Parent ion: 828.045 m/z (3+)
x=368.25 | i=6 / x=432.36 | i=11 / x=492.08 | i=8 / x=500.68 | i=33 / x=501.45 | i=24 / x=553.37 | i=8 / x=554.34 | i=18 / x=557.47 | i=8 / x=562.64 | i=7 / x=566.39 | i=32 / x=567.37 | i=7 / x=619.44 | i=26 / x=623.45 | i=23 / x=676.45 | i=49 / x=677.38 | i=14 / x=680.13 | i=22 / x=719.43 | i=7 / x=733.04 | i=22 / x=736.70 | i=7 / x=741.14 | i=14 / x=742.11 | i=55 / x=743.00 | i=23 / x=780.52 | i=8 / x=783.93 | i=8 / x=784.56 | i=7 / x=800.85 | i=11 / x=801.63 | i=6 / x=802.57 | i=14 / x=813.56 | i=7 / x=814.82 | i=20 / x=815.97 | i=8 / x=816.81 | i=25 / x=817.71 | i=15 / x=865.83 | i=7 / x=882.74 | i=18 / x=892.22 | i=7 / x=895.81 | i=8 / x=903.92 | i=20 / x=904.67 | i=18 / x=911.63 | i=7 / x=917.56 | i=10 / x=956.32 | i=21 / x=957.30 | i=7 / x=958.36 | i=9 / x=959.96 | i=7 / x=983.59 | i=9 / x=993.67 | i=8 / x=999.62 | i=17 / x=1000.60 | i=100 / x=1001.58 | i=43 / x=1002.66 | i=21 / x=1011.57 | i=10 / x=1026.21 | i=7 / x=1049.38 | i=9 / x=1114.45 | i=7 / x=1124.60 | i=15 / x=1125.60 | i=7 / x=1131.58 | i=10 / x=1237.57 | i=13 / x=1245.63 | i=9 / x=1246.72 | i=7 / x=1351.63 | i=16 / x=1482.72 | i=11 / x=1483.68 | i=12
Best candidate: EQQN[Deamidated]AFYEILNMPNLN[Deamidated]EEQR
Posterior probability: 55%
Alternatives: EQQN[Deamidated]AFYEILNMPN[Deamidated]LNEEQR [10%]; EQ[Deamidated]QNAFYEILNMPNLN[Deamidated]EEQR [10%]; EQQ[Deamidated]NAFYEILNMPNLN[Deamidated]EEQR [10%]
From protein: Immunoglobulin G-binding protein A (spa, P38507)
Species: Staphylococcus aureus
Fragment assignments for the first candidate:
x=368.25 | i=6 | assignment=b3-H2O / x=432.36 | i=11 | assignment=y3 / x=492.08 | i=8 | assignment=? / x=500.68 | i=33 | assignment=? / x=501.45 | i=24 | assignment=? / x=553.37 | i=8 | assignment=? / x=554.34 | i=18 | assignment=b5-H2O / x=557.47 | i=8 | assignment=? / x=562.64 | i=7 | assignment=? / x=566.39 | i=32 | assignment=y9^2 / x=567.37 | i=7 | assignment=? / x=619.44 | i=26 | assignment=b10^2 / x=623.45 | i=23 | assignment=y10^2 / x=676.45 | i=49 | assignment=y5 / x=677.38 | i=14 | assignment=y5+i / x=680.13 | i=22 | assignment=y11^2 / x=719.43 | i=7 | assignment=b6 / x=733.04 | i=22 | assignment=b12-H2O^2 / x=736.70 | i=7 | assignment=y12^2 / x=741.14 | i=14 | assignment=? / x=742.11 | i=55 | assignment=b12^2 / x=743.00 | i=23 | assignment=? / x=780.52 | i=8 | assignment=? / x=783.93 | i=8 | assignment=? / x=784.56 | i=7 | assignment=? / x=800.85 | i=11 | assignment=y13^2 / x=801.63 | i=6 | assignment=? / x=802.57 | i=14 | assignment=? / x=813.56 | i=7 | assignment=? / x=814.82 | i=20 | assignment=? / x=815.97 | i=8 | assignment=? / x=816.81 | i=25 | assignment=? / x=817.71 | i=15 | assignment=? / x=865.83 | i=7 | assignment=? / x=882.74 | i=18 | assignment=y14^2 / x=892.22 | i=7 | assignment=? / x=895.81 | i=8 | assignment=? / x=903.92 | i=20 | assignment=b15^2 / x=904.67 | i=18 | assignment=? / x=911.63 | i=7 | assignment=? / x=917.56 | i=10 | assignment=? / x=956.32 | i=21 | assignment=y15^2 / x=957.30 | i=7 | assignment=? / x=958.36 | i=9 | assignment=? / x=959.96 | i=7 | assignment=? / x=983.59 | i=9 | assignment=y8-NH3 or a8 / x=993.67 | i=8 | assignment=b8-H2O / x=999.62 | i=17 | assignment=? / x=1000.60 | i=100 | assignment=y8 / x=1001.58 | i=43 | assignment=y8+i / x=1002.66 | i=21 | assignment=? / x=1011.57 | i=10 | assignment=b8 / x=1026.21 | i=7 | assignment=b17^2 / x=1049.38 | i=9 | assignment=y17^2 / x=1114.45 | i=7 | assignment=? / x=1124.60 | i=15 | assignment=b9 / x=1125.60 | i=7 | assignment=b9+i / x=1131.58 | i=10 | assignment=y9 / x=1237.57 | i=13 | assignment=b10 / x=1245.63 | i=9 | assignment=y10 / x=1246.72 | i=7 | assignment=y10+i / x=1351.63 | i=16 | assignment=b11 / x=1482.72 | i=11 | assignment=b12 / x=1483.68 | i=12 | assignment=b12+i

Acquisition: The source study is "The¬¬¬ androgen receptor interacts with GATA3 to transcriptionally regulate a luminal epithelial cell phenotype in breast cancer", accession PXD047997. Sample: Homo sapiens. Sample details: material: breast cancer cell line chromatin; extract: chromatin immunoprecipitation (RIME). Cleavage enzyme: trypsin. How were the spectra acquired? On LTQ Orbitrap Velos, using CID. Low-resolution MS/MS; allow 0.5 m/z on fragment masses.